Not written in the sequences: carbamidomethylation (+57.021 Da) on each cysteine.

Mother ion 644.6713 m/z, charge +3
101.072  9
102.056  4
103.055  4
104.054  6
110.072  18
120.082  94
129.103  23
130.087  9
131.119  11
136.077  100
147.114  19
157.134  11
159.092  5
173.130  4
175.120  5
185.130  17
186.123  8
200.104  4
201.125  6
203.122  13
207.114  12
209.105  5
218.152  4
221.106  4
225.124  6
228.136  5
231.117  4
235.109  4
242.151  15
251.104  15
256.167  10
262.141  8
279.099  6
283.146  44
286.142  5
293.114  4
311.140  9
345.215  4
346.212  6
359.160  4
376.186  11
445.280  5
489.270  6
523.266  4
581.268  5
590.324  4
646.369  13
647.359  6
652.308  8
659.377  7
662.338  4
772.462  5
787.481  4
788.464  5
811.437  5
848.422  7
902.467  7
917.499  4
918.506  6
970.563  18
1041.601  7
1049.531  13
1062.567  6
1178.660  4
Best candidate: FYESVQHAPTLGLINDK
Estimated confidence: confident
Could also be: none found
Chemical formula: C88H134N22O27
Error: +6.8 ppm
Backbone bonds with an ion: 10 of 16
Precursor neutral mass: 1930.992 Da
Residues the ladder does not order: F1-Y2, E3-Q6, P9-T10, G12-L13
Fragment assignments:
imm Q 101.072
imm E 102.056
imm H 110.072
imm F 120.082
y1-H2O 129.103
y1-NH3 130.087
imm Y 136.077
y1 147.114
internal-HA 209.105
internal-VQ 228.136
y2 262.141
a2 283.146
internal-YE 293.114
b2 311.140
y3-NH3 359.160
y3 376.186
y4 489.270
y6 659.377
y7 772.462
y15(2+) 811.437
y9 970.563
y10 1041.601
y11 1178.660

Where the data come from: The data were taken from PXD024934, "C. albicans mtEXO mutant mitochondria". Biological source: Candida albicans. Isolated mitochondria; filter-aided sample preparation with trypsin digestion on 30 kDa spin filters; LC-MS/MS on an LTQ Orbitrap Elite. Sample conditions: material: isolated mitochondria; extract: FASP trypsin digest. The proteins had been digested by trypsin. Setup: LTQ Orbitrap Elite, HCD.